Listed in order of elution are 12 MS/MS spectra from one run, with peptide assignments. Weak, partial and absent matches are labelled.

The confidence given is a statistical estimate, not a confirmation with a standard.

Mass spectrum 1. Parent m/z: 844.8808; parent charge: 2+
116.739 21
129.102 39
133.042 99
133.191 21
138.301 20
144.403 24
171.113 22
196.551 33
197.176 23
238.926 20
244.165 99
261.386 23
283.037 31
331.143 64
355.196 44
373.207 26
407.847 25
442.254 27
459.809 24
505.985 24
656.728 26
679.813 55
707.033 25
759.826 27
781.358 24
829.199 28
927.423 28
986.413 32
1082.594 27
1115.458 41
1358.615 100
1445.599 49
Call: VAC(cam)PMQTRPC(cam)DEPK
Match probability: 0.90
Also possible: none
Chemical formula: C68H113N21O23S3 | Error: -0.6 ppm
Interpreted peaks: 244.165 [y2], 373.207 [y3], 1358.615 [y11], 679.813 [y11++], 759.826 [y12++], 171.113 [b2], 331.143 [b3], 1445.599 [b12], 129.102 [y1-H2O], 355.196 [y3-H2O], 927.423 [b8-NH3], 133.042 [immonium C(cam)]

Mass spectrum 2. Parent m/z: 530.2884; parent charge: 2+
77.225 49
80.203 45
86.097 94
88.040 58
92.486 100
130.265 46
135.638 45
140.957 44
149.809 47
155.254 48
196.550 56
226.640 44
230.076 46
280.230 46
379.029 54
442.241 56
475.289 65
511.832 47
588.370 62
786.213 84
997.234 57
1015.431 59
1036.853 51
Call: NDEILQSLK
Match probability: 0.90
Also possible: none
Chemical formula: C45H78N12O17 | Error: +1.4 ppm
Interpreted peaks: 475.289 [y4], 588.370 [y5], 230.076 [b2], 86.097 [immonium L/I], 88.040 [immonium D]

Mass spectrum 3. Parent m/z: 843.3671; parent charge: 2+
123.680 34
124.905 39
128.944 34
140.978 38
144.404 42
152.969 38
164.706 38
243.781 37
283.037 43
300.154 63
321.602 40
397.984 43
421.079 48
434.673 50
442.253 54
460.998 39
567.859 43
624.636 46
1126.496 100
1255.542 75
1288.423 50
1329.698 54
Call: ADIMEGENNTYC(cam)IR
Match probability: 0.60
Also possible: none
Interpreted peaks: 1126.496 [y9], 1255.542 [y10], 300.154 [b3]

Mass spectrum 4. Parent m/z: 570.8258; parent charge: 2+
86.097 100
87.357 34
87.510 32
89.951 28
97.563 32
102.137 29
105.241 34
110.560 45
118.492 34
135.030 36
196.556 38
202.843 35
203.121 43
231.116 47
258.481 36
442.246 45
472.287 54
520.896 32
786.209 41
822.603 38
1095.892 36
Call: MVIPVESPIR
Match probability: 0.60
Also possible: none
Interpreted peaks: 472.287 [y4], 231.116 [b2], 203.121 [a2], 86.097 [immonium L/I]

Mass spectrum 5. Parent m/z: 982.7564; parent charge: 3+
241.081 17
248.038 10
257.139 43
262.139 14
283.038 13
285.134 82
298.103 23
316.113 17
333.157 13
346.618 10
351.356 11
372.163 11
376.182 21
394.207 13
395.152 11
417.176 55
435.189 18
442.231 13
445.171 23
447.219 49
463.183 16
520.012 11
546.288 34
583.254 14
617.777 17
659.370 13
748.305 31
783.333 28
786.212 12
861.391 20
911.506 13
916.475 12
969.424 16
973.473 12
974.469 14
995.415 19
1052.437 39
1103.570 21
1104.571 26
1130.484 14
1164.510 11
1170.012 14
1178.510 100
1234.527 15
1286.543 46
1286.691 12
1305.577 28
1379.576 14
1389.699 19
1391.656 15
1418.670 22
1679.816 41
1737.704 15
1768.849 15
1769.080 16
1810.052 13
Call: EEGFQPGGASLHSMMTPHGPDAEC(cam)FEK
Match probability: 0.90
Also possible: none
Chemical formula: C125H184N34O43S3 | Error: +1.9 ppm
Interpreted peaks: 583.254 [y4], 783.333 [y6], 995.415 [y8], 1052.437 [y9], 1286.543 [y11], 1178.510 [y22++], 316.113 [b3], 463.183 [b4], 1170.012 [y22-NH3++], 241.081 [b2-H2O], 298.103 [b3-H2O], 445.171 [b4-H2O], 435.189 [a4], 333.157 [int GFQ]
Apparently also in the isolation window: HFSGFGDISTNAAIVANDK (2+, m/z 982.48): 262.139 [y2], 285.134 [b2], 372.163 [b3], 376.182 [y3], 447.219 [y4], 546.288 [y5], 659.370 [y6], 748.305 [b7], 861.391 [b8], 1103.570 [y11], 1305.577 [b13], 1418.670 [b14], 1679.816 [y17]

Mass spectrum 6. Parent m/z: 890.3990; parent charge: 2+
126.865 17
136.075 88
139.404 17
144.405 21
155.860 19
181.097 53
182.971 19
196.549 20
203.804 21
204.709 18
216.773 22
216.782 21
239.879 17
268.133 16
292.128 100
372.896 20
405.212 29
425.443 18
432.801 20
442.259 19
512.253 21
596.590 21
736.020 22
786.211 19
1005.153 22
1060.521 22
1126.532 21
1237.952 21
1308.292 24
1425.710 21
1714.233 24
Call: YQLESQENFEAFM(ox)K
Match probability: 0.60
Also possible: none
Interpreted peaks: 512.253 [y4], 292.128 [b2], 405.212 [b3], 136.075 [immonium Y]

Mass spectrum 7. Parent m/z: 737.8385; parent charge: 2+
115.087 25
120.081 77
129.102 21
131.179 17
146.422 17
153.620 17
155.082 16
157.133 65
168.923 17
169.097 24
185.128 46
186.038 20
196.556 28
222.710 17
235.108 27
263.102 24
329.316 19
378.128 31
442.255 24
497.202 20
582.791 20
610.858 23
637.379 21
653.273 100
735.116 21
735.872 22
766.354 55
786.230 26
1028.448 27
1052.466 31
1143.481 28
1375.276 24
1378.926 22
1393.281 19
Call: IAFDDFISC(cam)C(cam)VK
Match probability: 0.90
Also possible: none
Chemical formula: C65H99N15O20S2 | Error: -0.5 ppm
Interpreted peaks: 653.273 [y5], 766.354 [y6], 1028.448 [y8], 1143.481 [y9], 185.128 [b2], 129.102 [y1-H2O], 157.133 [a2], 235.108 [int FD-CO], 263.102 [int FD], 378.128 [int FDD], 120.081 [immonium F]

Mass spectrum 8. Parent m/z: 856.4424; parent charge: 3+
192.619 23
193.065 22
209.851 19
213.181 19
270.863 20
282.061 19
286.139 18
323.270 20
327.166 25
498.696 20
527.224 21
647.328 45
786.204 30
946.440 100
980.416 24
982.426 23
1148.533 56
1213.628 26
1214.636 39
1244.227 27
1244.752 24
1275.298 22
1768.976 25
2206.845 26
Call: SAPAIQELPIQSAITTPSDGAMVNR
Match probability: 0.60
Also possible: none
Interpreted peaks: 647.328 [y6], 946.440 [y9], 1148.533 [y11], 327.166 [b4], 286.139 [int TPS]

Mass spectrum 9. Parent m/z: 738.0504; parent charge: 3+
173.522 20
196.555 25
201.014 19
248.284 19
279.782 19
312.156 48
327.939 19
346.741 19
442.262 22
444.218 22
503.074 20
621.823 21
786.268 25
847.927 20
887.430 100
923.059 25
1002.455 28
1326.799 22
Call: AVASLNTPLFPVDPSVC(cam)PAEK
Match probability: 0.60
Also possible: none
Interpreted peaks: 887.430 [y8], 444.218 [y8++], 1002.455 [y9], 442.262 [b5], 312.156 [int PVD]

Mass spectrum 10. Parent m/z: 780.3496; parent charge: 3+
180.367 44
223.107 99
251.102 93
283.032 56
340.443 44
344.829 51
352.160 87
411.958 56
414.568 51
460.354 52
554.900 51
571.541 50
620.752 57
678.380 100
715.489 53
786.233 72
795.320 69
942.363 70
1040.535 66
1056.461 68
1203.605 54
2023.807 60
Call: SYLDMFAQSQLLSC(cam)ETSC(cam)AK
Match probability: 0.60
Also possible: none
Interpreted peaks: 942.363 [y8], 251.102 [b2], 223.107 [a2]

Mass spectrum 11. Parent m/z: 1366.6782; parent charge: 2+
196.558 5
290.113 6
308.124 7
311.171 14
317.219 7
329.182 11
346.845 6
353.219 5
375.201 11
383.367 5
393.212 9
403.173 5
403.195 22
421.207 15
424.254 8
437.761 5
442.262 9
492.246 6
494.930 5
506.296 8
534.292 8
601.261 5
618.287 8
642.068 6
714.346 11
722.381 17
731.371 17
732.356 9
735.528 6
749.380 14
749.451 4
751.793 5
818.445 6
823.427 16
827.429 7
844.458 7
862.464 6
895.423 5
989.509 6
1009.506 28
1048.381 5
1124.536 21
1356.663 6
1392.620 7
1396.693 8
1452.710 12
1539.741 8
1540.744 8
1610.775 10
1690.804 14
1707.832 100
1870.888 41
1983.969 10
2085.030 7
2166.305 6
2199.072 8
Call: YGSIINTIYPASGGTIDWTYNQGIK
Match probability: 0.99
Also possible: none
Chemical formula: C125H186N30O39 | Error: -2.7 ppm
Interpreted peaks: 317.219 [y3], 722.381 [y6], 823.427 [y7], 1009.506 [y8], 1124.536 [y9], 1452.710 [y13], 1539.741 [y14], 1610.775 [y15], 1707.832 [y16], 1870.888 [y17], 1983.969 [y18], 2085.030 [y19], 2199.072 [y20], 308.124 [b3], 421.207 [b4], 534.292 [b5], 749.380 [b7], 862.464 [b8], 1690.804 [y16-NH3], 290.113 [b3-H2O], 403.195 [b4-H2O], 731.371 [b7-H2O], 732.356 [b7-NH3], 844.458 [b8-H2O], 393.212 [a4], 506.296 [a5], 311.171 [int INT-H2O], 329.182 [int INT], 442.262 [int IINT], 492.246 [int NTIY], 1540.744 [y14 isotope]

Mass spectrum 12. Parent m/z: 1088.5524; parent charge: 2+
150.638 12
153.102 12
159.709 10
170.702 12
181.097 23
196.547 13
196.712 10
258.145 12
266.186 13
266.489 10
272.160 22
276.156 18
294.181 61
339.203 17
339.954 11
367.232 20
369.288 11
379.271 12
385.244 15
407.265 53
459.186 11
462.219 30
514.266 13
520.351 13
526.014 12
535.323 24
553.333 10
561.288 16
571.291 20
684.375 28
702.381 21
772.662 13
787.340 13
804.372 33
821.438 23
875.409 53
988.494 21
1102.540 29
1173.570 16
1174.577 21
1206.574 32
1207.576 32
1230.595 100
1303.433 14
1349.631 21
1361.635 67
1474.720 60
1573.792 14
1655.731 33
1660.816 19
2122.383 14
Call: LGITMSVLMGANIANEVADEK
Match probability: 0.99
Also possible: none
Chemical formula: C92H158N24O32S2 | Error: -0.6 ppm
Interpreted peaks: 276.156 [y2], 462.219 [y4], 561.288 [y5], 804.372 [y7], 875.409 [y8], 988.494 [y9], 1102.540 [y10], 1173.570 [y11], 1230.595 [y12], 1361.635 [y13], 1474.720 [y14], 1573.792 [y15], 1660.816 [y16], 385.244 [b4], 702.381 [b7], 258.145 [y2-H2O], 787.340 [y7-NH3], 153.102 [b2-H2O], 266.186 [b3-H2O], 367.232 [b4-H2O], 684.375 [b7-H2O], 272.160 [int GIT], 1174.577 [y11 isotope]

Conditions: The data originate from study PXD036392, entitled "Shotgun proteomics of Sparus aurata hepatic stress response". The sample was obtained from Sparus aurata. Protein digestion was performed with trypsin. Instrument = Q Exactive.